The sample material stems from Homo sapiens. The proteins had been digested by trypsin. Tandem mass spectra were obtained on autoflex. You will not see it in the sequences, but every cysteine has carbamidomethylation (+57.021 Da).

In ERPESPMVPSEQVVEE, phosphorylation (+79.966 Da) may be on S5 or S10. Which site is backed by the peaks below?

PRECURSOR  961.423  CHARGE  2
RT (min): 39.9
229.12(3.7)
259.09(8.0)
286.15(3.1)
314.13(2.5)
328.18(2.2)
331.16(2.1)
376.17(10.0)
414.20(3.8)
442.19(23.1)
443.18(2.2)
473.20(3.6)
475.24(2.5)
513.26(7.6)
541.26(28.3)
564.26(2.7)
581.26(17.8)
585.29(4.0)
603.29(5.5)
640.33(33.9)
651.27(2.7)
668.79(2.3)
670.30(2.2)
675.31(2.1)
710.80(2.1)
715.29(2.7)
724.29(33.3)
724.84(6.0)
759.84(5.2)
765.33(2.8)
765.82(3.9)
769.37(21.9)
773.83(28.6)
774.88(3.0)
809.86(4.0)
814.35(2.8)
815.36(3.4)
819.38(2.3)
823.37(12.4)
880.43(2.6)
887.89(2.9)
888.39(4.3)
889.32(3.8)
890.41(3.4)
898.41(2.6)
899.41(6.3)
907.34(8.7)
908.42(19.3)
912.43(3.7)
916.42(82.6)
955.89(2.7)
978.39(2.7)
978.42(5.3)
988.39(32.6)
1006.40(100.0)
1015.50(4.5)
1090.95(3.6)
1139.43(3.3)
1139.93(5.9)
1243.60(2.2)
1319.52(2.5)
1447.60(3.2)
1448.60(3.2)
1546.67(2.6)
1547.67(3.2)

A modification at S5 accounts for b7 at 907.34, y8 at 916.42 and b8 at 1006.40, whereas one at S10 does not. Result: site S5, ERPES(ph)PMVPSEQVVEE.

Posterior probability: 99%
Annotation: 376.17 = y3; 475.24 = y4; 603.29 = y5; 819.38 = y7; 916.42 = y8; 1015.50 = y9; 1243.60 = y11; 286.15 = b2; 907.34 = b7; 1006.40 = b8; 1319.52 = b11; 1447.60 = b12; 724.29 = b12 2+; 1546.67 = b13; 773.83 = b13 2+; 823.37 = b14 2+; 887.89 = b15 2+; 259.09 = y2-H2O; 585.29 = y5-H2O; 898.41 = y8-H2O; 899.41 = y8-NH3; 888.39 = y15-NH3 2+; 581.26 = b5-H3PO4; 889.32 = b7-H2O; 908.42 = b8-H3PO4; 988.39 = b8-H2O; 651.27 = b11-H2O 2+; 675.31 = b12-H3PO4 2+; 715.29 = b12-H2O 2+; 724.84 = b13-H3PO4 2+; 765.33 = b13-NH3 2+; 814.35 = b14-H2O 2+; 912.43 = precursor-H3PO4 2+; 229.12 = VE internal; 314.13 = PSE internal; 328.18 = VVE internal; 442.19 = PSEQ internal; 541.26 = PSEQV internal; 640.33 = PSEQVV internal; 1448.60 = b12 13C; 1547.67 = b13 13C